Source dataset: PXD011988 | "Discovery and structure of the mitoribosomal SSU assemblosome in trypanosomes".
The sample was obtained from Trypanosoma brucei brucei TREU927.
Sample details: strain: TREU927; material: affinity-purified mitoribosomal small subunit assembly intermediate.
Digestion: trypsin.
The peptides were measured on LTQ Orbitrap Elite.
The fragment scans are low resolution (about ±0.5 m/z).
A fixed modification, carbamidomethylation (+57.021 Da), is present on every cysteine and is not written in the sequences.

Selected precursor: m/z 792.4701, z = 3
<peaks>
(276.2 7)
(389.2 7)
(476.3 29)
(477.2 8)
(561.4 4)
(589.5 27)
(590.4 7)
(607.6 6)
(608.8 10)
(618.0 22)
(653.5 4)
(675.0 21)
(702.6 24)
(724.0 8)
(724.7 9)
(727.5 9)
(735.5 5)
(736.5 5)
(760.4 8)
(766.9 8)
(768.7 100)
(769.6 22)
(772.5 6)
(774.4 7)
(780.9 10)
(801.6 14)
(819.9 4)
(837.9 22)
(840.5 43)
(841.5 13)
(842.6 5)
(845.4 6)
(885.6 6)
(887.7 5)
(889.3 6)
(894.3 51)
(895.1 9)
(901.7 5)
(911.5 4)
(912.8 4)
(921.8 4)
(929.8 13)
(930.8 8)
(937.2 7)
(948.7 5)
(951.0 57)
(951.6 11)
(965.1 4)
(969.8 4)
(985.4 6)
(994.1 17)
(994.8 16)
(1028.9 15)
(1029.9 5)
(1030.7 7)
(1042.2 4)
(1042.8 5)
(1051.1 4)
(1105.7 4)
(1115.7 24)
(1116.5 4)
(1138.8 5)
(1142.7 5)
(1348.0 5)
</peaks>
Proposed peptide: AREVGDVLPPSLLVQVLLSIEK 99%
Modified residues: none
Mass error: +2.1 ppm
Matched intensity: 65%
Backbone bonds with an ion: 12 of 21
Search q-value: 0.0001
Taxon: Trypanosoma brucei
Neutral mass: 2374.388 Da
Identified fragments:
  276.2 y2
  389.2 y3
  476.3 y4
  477.2 y4 isotope
  561.4 b11++
  589.5 y5
  590.4 y5 isotope
  618.0 b12++
  702.6 y6
  724.0 b14++
  727.5 b7
  768.7 y14++
  801.6 y7
  837.9 b16++
  840.5 b8
  841.5 b8 isotope
  894.3 b17++
  929.8 y8
  930.8 y8 isotope
  951.0 b18++
  951.6 y18-H2O++
  994.1 b19++
  1028.9 y9
  1029.9 y9 isotope
  1348.0 b13